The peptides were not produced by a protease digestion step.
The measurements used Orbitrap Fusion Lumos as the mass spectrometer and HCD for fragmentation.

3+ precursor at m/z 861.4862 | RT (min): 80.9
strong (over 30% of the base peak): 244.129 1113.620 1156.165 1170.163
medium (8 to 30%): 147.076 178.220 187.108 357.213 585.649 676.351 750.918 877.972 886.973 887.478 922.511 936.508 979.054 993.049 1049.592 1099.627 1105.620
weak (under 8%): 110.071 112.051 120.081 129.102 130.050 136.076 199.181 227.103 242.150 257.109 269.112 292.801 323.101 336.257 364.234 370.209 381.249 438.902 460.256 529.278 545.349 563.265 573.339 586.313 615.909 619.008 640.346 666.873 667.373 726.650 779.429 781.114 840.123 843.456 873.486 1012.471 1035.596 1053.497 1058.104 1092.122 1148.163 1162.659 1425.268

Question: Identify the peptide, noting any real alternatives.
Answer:
- QLSRSRNITYLPAGQSVLLQLPQ (98%)

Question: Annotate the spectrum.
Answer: y2 at 244.129, b20^2+ at 1113.620, b21^2+ at 1170.163, b18^2+ at 993.049, b17^2+ at 936.508, b19^2+ at 1049.592, y1 at 147.076, b16-H2O^2+ at 877.972, b16^2+ iso1 at 887.478, y3 at 357.213, b16^2+ at 886.973, SV internal at 187.108, b13^2+ at 750.918, b15^2+ at 843.456, b11^2+ iso1 at 667.373, b11^2+ at 666.873, b14^2+ at 779.429, b2 at 242.150, imm(Y) at 136.076, y2-NH3 at 227.103, y1-NH3 at 130.050

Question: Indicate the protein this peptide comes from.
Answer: Prohibitin 1 (PHB1, P35232), residues 250 to 272.

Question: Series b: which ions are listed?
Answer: b2, b11, b13, b14, b15, b16, b17, b18, b19, b20 and b21.

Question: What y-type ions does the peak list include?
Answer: y1, y2 and y3.

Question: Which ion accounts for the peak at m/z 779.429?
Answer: The m/z 779.429 peak is b14^2+, meaning the first 14 residues (QLSRSRNITYLPAG), charge 2+.